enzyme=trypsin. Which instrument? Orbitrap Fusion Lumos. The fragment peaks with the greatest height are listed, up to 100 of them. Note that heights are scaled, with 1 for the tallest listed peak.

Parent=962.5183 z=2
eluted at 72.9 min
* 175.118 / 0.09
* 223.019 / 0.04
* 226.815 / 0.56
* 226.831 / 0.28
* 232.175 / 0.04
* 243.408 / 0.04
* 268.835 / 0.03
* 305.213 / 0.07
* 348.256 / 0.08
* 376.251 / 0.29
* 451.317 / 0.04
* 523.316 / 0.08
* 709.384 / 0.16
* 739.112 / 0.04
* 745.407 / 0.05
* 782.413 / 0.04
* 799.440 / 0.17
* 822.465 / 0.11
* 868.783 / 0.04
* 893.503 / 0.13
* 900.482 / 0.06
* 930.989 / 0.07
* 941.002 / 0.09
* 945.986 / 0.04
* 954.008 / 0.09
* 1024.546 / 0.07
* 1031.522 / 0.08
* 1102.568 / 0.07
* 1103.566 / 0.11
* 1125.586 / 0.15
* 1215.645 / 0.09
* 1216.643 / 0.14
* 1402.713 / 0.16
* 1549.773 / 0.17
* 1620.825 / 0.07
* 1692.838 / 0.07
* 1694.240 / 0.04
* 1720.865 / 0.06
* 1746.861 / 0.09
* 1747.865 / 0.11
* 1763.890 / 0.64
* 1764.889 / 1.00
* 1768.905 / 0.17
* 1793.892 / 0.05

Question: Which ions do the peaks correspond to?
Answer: 175.118: y1, 305.213: tag ion, 348.256: a1, 376.251: b1, 523.316: b2, 709.384: b4, 782.413: y7-NH3, 799.440: y7, 822.465: b5, 893.503: b6, 900.482: y8, 954.008: p-NH3 2+, 1024.546: b7, 1031.522: y9, 1102.568: y10, 1125.586: b8, 1215.645: y11, 1216.643: y11 iso1

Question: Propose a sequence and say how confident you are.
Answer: [+304.2071]-AFGELAMTPQSQALR
Est. probability: 99%
Close rivals: none

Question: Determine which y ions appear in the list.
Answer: y1, y7, y8, y9, y10 and y11.